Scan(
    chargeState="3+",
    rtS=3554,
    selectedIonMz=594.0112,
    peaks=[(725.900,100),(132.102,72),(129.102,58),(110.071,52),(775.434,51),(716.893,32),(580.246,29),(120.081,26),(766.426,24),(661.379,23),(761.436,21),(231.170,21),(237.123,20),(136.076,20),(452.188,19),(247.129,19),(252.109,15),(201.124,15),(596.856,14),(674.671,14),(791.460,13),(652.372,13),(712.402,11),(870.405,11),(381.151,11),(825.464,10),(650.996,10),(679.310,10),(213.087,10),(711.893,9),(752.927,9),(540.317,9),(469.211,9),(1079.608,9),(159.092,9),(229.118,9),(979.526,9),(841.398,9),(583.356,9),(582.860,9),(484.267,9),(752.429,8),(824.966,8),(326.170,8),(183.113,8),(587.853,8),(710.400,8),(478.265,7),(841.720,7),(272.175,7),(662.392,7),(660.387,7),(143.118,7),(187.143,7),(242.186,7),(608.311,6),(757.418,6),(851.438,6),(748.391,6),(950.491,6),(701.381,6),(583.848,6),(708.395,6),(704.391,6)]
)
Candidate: ETLKKALTGHLEEVVL
Confidence: 0.90
Calculated mass: 1779.0142 Da
Error: -1.4 ppm
Matched intensity: 48%
Bond coverage: 6 of 15
Taxon: Homo sapiens
Measured neutral mass: 1779.012 Da
Stretches of unproven order: E1-H10
Assignments:
- 132.102: y1
- 231.170: y2
- 540.317: b10++
- 596.856: b11++
- 661.379: b12++
- 725.900: b13++
- 775.434: b14++
- 824.966: b15++
- 213.087: b2-H2O
- 326.170: b3-H2O
- 587.853: b11-H2O++
- 652.372: b12-H2O++
- 716.893: b13-H2O++
- 766.426: b14-H2O++
- 201.124: int. EV-CO
- 229.118: int. EV
- 242.186: int. LK
- 110.071: immonium H
- 825.464: b15++ iso1

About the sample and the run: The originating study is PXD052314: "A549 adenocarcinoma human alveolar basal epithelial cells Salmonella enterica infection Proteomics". Species in the dataset: Escherichia coli and Homo sapiens. Sample details: strain: A549; material: cells. No protease was added before measurement. Data were collected with HCD fragmentation on Orbitrap Exploris 480.